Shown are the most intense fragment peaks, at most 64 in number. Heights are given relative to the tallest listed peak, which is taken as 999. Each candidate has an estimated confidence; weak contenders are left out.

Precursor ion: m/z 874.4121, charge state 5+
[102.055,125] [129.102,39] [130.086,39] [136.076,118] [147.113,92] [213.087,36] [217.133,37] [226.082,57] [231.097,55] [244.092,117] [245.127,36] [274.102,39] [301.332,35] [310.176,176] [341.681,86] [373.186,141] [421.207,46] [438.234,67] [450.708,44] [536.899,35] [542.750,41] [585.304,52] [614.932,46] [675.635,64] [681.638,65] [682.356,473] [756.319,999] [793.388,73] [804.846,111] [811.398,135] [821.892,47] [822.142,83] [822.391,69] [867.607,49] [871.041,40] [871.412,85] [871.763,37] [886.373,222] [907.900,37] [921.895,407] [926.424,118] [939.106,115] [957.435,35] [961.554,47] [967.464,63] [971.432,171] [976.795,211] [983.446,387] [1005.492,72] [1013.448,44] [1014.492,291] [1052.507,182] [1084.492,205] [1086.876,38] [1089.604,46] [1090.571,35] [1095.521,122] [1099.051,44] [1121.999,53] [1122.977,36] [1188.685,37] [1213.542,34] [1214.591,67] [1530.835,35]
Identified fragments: 147.113 y1 +K, 310.176 y2 +Y, 438.234 y3 +Q, 585.304 y4 +F, 682.356 y5 +P, 341.681 y5++, 811.398 y6 +E, 926.424 y7 +D, 983.446 y8 +G, 1084.492 y9 +T, 542.750 y9++, 1213.542 y10 +E, 1099.051 y19++, 756.319 b13++, 804.846 b14++ +P, 536.899 b14+++, 886.373 b15++ +Y, 921.895 b16++ +A, 614.932 b16+++, 971.432 b17++ +V, 681.638 b18+++ +T, 1121.999 b20++ +EA, 939.106 b25+++, 976.795 b26+++ +L, 1014.492 b27+++ +L, 1052.507 b28+++ +N, 1095.521 b29+++ +E, 129.102 y1-H2O, 130.086 y1-NH3, 421.207 y3-NH3, 793.388 y6-H2O, 1013.448 b18-NH3++, 213.087 int. DP, 217.133 int. PF-CO, 226.082 int. NE-H2O, 231.097 int. TE, 244.092 int. NE, 245.127 int. PF, 274.102 int. TGD, 373.186 int. PFQ, 102.055 immonium E, 136.076 immonium Y
Matches:
1. GYFEDRRPSANCDPYAVTEAIVRTCLLNETGDEPFQYK: high
Modified residues: none; Theoretical neutral mass: 4367.0263 Da; Precursor error: -0.5 ppm; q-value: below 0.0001; Observed mass: 4367.024 Da

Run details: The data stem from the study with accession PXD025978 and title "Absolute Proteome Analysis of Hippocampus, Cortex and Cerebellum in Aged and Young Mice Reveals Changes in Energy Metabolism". The sample was prepared from Mus musculus. Experimental condition: strain: C57BL/10J; extract: SDS lysate, MED FASP LysC and trypsin digest. Proteins were digested with trypsin. Note that the data were acquired on Q Exactive HF with HCD fragmentation.